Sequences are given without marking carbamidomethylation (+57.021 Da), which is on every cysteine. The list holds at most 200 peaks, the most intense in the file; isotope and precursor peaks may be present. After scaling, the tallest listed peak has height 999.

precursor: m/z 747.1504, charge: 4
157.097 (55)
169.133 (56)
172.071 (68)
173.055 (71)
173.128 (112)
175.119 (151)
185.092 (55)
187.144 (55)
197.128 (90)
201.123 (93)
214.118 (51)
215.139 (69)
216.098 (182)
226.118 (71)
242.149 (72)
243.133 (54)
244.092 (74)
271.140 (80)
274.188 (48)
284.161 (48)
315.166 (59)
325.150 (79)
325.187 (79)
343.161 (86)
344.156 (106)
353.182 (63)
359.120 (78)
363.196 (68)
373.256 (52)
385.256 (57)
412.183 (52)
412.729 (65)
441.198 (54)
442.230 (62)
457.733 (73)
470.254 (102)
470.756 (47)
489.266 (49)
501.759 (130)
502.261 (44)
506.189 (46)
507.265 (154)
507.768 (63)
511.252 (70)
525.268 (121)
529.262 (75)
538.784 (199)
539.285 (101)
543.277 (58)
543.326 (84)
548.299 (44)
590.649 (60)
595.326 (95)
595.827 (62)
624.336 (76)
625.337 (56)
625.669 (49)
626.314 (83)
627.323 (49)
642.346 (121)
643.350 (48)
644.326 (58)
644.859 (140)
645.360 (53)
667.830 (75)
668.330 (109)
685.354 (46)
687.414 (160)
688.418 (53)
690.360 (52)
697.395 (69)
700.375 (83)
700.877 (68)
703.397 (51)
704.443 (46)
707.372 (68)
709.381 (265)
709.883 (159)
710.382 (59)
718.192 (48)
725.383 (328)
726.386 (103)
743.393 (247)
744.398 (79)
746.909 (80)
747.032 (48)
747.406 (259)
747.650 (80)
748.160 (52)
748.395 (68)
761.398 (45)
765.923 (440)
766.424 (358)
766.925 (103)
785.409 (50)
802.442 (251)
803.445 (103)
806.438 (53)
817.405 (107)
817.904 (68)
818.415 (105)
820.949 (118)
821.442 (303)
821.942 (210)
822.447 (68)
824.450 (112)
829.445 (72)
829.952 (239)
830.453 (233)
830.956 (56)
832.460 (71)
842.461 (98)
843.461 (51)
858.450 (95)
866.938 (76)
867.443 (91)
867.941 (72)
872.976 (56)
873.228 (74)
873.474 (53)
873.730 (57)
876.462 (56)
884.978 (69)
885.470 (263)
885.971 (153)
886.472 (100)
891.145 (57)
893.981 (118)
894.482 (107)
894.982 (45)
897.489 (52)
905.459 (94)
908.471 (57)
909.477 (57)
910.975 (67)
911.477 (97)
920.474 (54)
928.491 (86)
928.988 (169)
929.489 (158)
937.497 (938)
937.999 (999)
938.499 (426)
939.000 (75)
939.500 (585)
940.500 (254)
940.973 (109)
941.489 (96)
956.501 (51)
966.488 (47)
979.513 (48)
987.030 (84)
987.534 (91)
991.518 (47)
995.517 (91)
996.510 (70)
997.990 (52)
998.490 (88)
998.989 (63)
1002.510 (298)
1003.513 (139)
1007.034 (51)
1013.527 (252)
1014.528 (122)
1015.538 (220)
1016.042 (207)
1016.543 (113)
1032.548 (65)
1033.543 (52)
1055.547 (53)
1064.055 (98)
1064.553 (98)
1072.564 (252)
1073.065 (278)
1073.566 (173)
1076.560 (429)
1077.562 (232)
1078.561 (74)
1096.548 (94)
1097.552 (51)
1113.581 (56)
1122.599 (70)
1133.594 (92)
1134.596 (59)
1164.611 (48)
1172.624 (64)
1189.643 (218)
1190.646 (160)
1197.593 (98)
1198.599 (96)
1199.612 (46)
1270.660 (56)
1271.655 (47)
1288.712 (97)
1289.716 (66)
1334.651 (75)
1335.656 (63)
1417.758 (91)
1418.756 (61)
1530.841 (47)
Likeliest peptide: VPSSASITVNGVSQQLEVLHHDNTVVVR
Estimated confidence: fairly confident
Alternative assignments: PVSSASITVNGVSQQLEVLHHDNTVVVR (doubtful)
PTMs: none
Formula: C128H213N39O43
Theoretical neutral mass: 2984.5679 Da
Error: +1.5 ppm
Bond coverage: 23 of 27
Taxon: Drosophila melanogaster
Measured neutral mass: 2984.572 Da
Fragment matches under the best match: 157.097 is GV internal, 169.133 is a2, 172.071 is NG internal, 173.128 is SI-CO internal, 175.119 is y1, 185.092 is PS internal, 187.144 is IT-CO internal, 197.128 is b2, 201.123 is SI internal, 214.118 is VN internal, 215.139 is IT internal, 216.098 is SQ internal, 242.149 is QL internal, 243.133 is LE internal, 271.140 is VNG internal, 274.188 is y2, 284.161 is b3, 315.166 is TVN internal, 343.161 is PSSA internal, 344.156 is SQQ internal, 353.182 is b4-H2O, 373.256 is y3, 442.230 is b5, 470.254 is y8^2, 470.756 is y8^2 iso1, 511.252 is b6-H2O, 529.262 is b6, 538.784 is y9^2, 539.285 is y9^2 iso1, 543.277 is PSSASI internal, 595.326 is y10^2, 595.827 is y10^2 iso1, 624.336 is b7-H2O, 625.337 is b7-H2O iso1, 642.346 is b7, 643.350 is b7 iso1, 644.859 is y11^2, 645.360 is y11^2 iso1, 687.414 is y6, 688.418 is y6 iso1, 700.375 is y12-H2O^2, 700.877 is y12-H2O^2 iso1, 709.381 is y12^2, 709.883 is y12^2 iso1, 710.382 is y12^2 iso2, 725.383 is b8-H2O, 726.386 is b8-H2O iso1, 743.393 is b8, 744.398 is b8 iso1, 765.923 is y13^2, 766.424 is y13^2 iso1, 766.925 is y13^2 iso2, 785.409 is y7-NH3, 802.442 is y7, 803.445 is y7 iso1, 820.949 is y14-H2O^2, 821.442 is y14-NH3^2, 821.942 is y14-NH3^2 iso1, 822.447 is y14-NH3^2 iso2, 824.450 is b9-H2O, 829.952 is y14^2, 830.453 is y14^2 iso1, 830.956 is y14^2 iso2, 842.461 is b9, 843.461 is b9 iso1, 884.978 is y15-H2O^2, 885.470 is y15-NH3^2, 885.971 is y15-NH3^2 iso1, 886.472 is y15-NH3^2 iso2, 893.981 is y15^2, 894.482 is y15^2 iso1, 894.982 is y15^2 iso2, 928.491 is y16-H2O^2, 928.988 is y16-NH3^2, 929.489 is y16-NH3^2 iso1, 937.497 is y16^2, 937.999 is y16^2 iso1, 938.499 is y16^2 iso2, 939.000 is y16^2 iso3, 939.500 is y8, 940.500 is y8 iso1, 956.501 is b10, 987.030 is y17^2, 987.534 is y17^2 iso1, 995.517 is b11-H2O, 1007.034 is y18-NH3^2, 1013.527 is b11, 1014.528 is b11 iso1, 1015.538 is y18^2, 1016.042 is y18^2 iso1, 1016.543 is y18^2 iso2, 1064.055 is y19-NH3^2, 1064.553 is y19-NH3^2 iso1, 1072.564 is y19^2, 1073.065 is y19^2 iso1, 1073.566 is y19^2 iso2, 1076.560 is y9, 1077.562 is y9 iso1, 1078.561 is y9 iso2, 1113.581 is y20-NH3^2, 1172.624 is y21^2, 1189.643 is y10, 1190.646 is y10 iso1, 1288.712 is y11, 1289.716 is y11 iso1, 1417.758 is y12, 1418.756 is y12 iso1, 1530.841 is y13
Looks chimeric with: GDADFVDAIHTSTFAM(ox)GTPIR (3+, m/z 746.69): 173.055 is b2, 244.092 is b3, 359.120 is b4, 385.256 is y3, 506.189 is b5, 543.326 is y5, 690.360 is y6, 761.398 is y7, 908.471 is y8, 1096.548 is y10, 1197.593 is y11, 1334.651 is y12

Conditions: Species of origin: Drosophila melanogaster. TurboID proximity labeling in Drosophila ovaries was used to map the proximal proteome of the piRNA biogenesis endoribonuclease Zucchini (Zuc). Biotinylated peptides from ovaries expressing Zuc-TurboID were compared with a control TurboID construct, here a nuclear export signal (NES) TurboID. Enzyme: trypsin. MS instrument: Orbitrap Eclipse | fragmentation: HCD.